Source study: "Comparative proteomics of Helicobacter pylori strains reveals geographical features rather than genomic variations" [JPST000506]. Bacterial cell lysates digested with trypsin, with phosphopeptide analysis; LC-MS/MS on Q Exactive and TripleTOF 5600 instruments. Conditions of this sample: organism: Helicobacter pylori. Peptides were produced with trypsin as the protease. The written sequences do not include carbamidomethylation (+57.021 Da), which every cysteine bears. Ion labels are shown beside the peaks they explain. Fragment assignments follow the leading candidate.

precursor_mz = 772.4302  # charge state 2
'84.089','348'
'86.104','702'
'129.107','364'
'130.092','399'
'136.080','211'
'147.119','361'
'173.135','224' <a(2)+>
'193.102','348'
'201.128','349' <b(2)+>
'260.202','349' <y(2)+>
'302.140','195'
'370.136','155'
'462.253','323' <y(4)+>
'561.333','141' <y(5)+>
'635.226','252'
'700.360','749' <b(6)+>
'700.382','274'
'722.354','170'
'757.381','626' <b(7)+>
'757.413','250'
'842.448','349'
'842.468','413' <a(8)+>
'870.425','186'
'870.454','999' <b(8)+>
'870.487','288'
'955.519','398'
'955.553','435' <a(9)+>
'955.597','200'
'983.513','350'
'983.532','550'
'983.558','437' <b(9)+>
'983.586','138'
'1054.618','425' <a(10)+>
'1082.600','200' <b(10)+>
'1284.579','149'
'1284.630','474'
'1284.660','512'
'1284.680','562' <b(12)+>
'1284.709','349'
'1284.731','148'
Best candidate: SLLRDDGILVSDLK (possible) or SILRDDGILVSDLK (possible)
These differ only by I and L, which have the same mass.